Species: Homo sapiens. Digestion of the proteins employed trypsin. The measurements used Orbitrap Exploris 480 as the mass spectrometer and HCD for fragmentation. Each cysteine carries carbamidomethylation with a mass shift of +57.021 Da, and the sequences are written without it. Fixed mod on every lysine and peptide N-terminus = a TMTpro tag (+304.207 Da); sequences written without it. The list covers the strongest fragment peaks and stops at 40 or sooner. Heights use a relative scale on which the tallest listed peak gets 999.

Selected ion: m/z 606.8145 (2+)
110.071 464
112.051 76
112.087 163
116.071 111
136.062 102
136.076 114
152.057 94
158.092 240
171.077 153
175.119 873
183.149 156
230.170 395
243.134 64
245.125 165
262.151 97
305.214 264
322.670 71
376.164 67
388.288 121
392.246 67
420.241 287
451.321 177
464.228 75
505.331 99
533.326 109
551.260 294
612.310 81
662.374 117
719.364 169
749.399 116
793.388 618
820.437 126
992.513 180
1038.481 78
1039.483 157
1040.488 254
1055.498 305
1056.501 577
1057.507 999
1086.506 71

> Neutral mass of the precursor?
Take the m/z, subtract 1.00728, multiply what remains by 2, and you get 1211.614 Da.

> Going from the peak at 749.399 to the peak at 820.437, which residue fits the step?
A difference of 71.038 is observed; it matches alanine (A), residue mass 71.037.

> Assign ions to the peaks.
- 175.119: y1
- 262.151: y2
- 464.228: y4
- 551.260: y5
- 793.388: y7
- 420.241: b1
- 533.326: b2
- 662.374: b3
- 749.399: b4
- 820.437: b5
- 158.092: y1-17
- 245.125: y2-17
- 376.164: y3-17
- 392.246: a1
- 505.331: a2
- 112.087: imm(R-17)
- 305.214: cleaved tag

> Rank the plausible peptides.
- DLESAMSR - 0.99

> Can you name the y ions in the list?
y1, y2, y4, y5 and y7.

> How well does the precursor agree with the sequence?
The m/z should be 606.8143 in theory, so the error is +0.3 ppm.

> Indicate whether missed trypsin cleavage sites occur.
No site was missed.

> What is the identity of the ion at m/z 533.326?
At m/z 533.326: b2, corresponding to the first 2 residues (DL), charge 1+.